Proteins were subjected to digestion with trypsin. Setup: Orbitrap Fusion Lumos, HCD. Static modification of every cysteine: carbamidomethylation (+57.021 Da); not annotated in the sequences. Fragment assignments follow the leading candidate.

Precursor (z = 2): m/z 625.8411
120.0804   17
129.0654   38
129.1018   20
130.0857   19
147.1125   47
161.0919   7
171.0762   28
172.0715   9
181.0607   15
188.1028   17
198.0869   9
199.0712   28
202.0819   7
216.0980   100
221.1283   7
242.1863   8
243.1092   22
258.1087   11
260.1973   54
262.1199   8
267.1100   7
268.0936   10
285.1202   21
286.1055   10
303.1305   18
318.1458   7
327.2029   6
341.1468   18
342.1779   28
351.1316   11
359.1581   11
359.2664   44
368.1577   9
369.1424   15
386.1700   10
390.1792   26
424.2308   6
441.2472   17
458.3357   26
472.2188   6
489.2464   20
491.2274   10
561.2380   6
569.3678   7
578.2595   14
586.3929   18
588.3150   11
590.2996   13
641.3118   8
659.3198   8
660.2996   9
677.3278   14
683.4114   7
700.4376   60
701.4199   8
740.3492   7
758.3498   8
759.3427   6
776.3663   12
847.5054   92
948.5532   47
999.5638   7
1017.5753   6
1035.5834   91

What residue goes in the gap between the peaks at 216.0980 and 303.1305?
The distance between the peaks is 87.0325, which fits the residue mass of serine (S), 87.0320.

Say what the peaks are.
- y1 +K, 147.1125
- y2 +L, 260.1973
- y3 +V, 359.2664
- y4 +V, 458.3357
- y5 +Q, 586.3929
- y6 +N, 700.4376
- y7 +F, 847.5054
- y8 +T, 948.5532
- y9 +S, 1035.5834
- b2 +TN, 216.0980
- b3 +S, 303.1305
- y1-H2O, 129.1018
- y1-NH3, 130.0857
- y2-H2O, 242.1863
- y5-NH3, 569.3678
- y6-NH3, 683.4114
- y9-H2O, 1017.5753
- b2-H2O, 198.0869
- b2-NH3, 199.0712
- b3-H2O, 285.1202
- b3-NH3, 286.1055
- b4-H2O, 386.1700
- a2, 188.1028
- int(NS), 202.0819
- int(NQ), 243.1092
- int(FN), 262.1199
- int(QVV), 327.2029
- int(NQV), 342.1779
- int(FNQ), 390.1792
- int(NQVV), 441.2472
- int(FNQV), 489.2464
- int(TFNQ), 491.2274
- imm F, 120.0804

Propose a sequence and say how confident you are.
TNSTFNQVVLK
P(correct): 99%
Other candidates: none close

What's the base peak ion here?
It is b2 at m/z 216.0980: the first 2 residues (TN), charge 1+.

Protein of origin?
Large ribosomal subunit protein eL18 (Rpl18, P35980), residues 39 to 49.